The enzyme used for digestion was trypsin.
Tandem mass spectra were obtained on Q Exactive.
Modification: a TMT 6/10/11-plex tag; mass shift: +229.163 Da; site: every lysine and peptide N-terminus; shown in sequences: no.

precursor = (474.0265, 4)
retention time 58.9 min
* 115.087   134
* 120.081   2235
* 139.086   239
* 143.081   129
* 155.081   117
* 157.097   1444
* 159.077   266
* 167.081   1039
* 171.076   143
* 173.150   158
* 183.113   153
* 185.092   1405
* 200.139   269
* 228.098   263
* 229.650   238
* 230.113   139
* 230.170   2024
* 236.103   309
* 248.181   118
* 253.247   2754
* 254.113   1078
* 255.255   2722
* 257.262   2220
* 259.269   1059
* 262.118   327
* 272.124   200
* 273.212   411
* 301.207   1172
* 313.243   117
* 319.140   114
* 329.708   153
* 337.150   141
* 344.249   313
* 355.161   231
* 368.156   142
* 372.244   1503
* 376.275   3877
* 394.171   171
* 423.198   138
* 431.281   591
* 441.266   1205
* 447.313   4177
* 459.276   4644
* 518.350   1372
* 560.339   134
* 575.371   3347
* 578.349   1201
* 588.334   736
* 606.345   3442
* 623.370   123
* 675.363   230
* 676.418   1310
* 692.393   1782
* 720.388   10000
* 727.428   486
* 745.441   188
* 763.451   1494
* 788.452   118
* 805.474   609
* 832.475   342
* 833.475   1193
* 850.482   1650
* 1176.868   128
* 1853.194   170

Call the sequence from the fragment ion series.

A precursor at m/z 474.0265 with charge 4+ means a neutral mass of 1892.077 Da.

y series, reading in from the C-terminus, initial value water plus a proton (19.018):
y1 376.275: +357.257 = K(+229.16)
y2 447.313: +71.038 = A
y3 518.350: +71.037 = A
y4 575.371: +57.021 = G
y5 676.418: +101.047 = T
y6 763.451: +87.033 = S
y7 850.482: +87.031 = S
Whole peptide (MH+) minus the last y ion: 1042.60 = a stretch of undetermined residues

With a proton (1.007) as the starting point, the b ladder from the N-terminus reads:
b1 301.207: +300.200 = A with the terminal +229.16
b2 372.244: +71.037 = A
b3 459.276: +87.032 = S
b4 606.345: +147.069 = F
b5 720.388: +114.043 = N
b6 833.475: +113.087 = L/I

Joining the ladders at b 833.475 and y 850.482: 210.13 = a gap, perhaps L/I + P

The steps fix AASFNL(210.13 Da)SSTGAAK, where a mass stands for residues that they leave open. Any L could be I.

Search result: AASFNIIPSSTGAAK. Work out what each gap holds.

IP weighs 210.137, for the gap of 210.13.
Calculated mass 1892.077 Da; observed 1892.077 Da.

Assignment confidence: very high
Annotated peaks:
- internal AA-CO, 115.087
- immonium F, 120.081
- internal AA, 143.081
- internal PS-CO, 157.097
- internal AS, 159.077
- internal PS-H2O, 167.081
- internal PS, 185.092
- internal TGA, 230.113
- intact tag, 230.170
- internal PSS-H2O, 254.113
- internal FN, 262.118
- internal PSS, 272.124
- a1, 273.212
- b1, 301.207
- y5-H2O^2, 329.708
- a2, 344.249
- b2, 372.244
- y1, 376.275
- a3, 431.281
- b3-H2O, 441.266
- y2, 447.313
- b3, 459.276
- y3, 518.350
- y4, 575.371
- y10-H2O^2, 578.349
- b4-H2O, 588.334
- b4, 606.345
- y5, 676.418
- a5, 692.393
- b5, 720.388
- y6-H2O, 745.441
- y6, 763.451
- a6, 805.474
- y7-H2O, 832.475
- b6, 833.475
- y7, 850.482